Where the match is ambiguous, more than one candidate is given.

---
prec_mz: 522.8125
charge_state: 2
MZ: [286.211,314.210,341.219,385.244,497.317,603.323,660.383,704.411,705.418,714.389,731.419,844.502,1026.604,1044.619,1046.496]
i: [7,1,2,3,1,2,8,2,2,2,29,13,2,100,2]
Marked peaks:
| m/z | ion |
|---|---|
| 341.219 | y3 |
| 497.317 | y4 |
| 660.383 | y5 |
| 731.419 | y6 |
| 844.502 | y7 |
| 314.210 | b2 |
| 385.244 | b3 |
| 704.411 | b5 |
| 714.389 | y6-NH3 |
| 286.211 | a2 |
| 1044.619 | prec |
Peptide candidates:
1. K[+72.0211]LAYRPPK - probable
Monoisotopic mass: 1043.6128 Da
Intensity explained: 96%
Backbone bonds with an ion: 5 of 7
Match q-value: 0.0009
From protein: Cytochrome c1, heme protein, mitochondrial (Cyc1, Q9D0M3)
Taxon: Mus musculus
Measured neutral mass: 1043.610 Da
Order not fixed by the main ion series: P6-K8

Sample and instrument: This one is from Mus musculus. Conditions of this sample: material: kidney. Digestion enzyme: trypsin. These spectra were measured on timsTOF Pro. Processing: isotope clusters collapsed and converted to charge 1; other peaks left as measured.